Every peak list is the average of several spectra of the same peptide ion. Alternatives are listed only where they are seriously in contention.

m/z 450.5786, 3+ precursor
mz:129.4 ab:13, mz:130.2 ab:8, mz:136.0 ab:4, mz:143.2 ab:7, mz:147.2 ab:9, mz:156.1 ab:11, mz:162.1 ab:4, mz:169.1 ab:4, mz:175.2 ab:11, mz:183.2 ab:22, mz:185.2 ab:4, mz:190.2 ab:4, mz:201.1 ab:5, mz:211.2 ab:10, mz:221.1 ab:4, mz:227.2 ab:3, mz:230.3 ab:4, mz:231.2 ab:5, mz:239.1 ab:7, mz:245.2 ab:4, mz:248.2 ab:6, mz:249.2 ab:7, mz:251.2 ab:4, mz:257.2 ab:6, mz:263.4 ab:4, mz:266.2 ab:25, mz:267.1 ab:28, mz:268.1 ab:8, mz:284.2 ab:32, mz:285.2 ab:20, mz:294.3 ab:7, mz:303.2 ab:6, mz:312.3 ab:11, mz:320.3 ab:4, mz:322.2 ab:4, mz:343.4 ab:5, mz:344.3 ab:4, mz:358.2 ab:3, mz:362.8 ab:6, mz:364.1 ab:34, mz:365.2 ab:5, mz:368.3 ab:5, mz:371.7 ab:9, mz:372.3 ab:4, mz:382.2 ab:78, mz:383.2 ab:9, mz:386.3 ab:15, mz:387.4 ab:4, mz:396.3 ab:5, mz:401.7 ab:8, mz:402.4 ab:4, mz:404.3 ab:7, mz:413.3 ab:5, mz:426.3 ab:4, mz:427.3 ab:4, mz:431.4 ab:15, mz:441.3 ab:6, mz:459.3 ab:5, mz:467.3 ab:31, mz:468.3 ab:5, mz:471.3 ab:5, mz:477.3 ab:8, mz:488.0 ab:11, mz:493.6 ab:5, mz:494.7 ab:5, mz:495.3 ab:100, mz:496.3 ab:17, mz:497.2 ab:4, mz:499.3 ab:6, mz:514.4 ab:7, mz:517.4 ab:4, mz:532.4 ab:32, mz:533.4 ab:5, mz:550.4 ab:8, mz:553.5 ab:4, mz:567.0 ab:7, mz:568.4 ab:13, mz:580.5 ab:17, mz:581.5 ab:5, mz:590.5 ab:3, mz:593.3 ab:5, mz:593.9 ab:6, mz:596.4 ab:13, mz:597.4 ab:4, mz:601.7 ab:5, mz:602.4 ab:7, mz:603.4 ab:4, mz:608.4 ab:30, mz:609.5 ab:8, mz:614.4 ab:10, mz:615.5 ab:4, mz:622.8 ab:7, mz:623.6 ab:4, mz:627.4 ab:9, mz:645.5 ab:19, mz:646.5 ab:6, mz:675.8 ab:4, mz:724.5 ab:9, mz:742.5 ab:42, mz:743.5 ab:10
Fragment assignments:
* 147.2 = y1
* 284.2 = y2
* 431.4 = y3
* 532.4 = y4
* 645.5 = y5
* 742.5 = y6
* 371.7 = y6++
* 267.1 = b2
* 382.2 = b3
* 495.3 = b4
* 608.4 = b5
* 266.2 = y2-H2O
* 514.4 = y4-H2O
* 627.4 = y5-H2O
* 724.5 = y6-H2O
* 364.1 = b3-H2O
* 467.3 = a4
* 365.2 = b3-H2O M+1
* 383.2 = b3 M+1
* 496.3 = b4 M+1
* 609.5 = b5 M+1
* 646.5 = y5 M+1
* 743.5 = y6 M+1
Candidate sequences:
1. HEDLIPLTFHK [0.99]
Mods: none
Formula: C63H96N16O17
Matched intensity: 53%
Backbone bonds with an ion: 9 of 10

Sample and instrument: The sample comes from Zea mays. Fragmentation was carried out by HCD. Fragment tolerance: 0.5 m/z.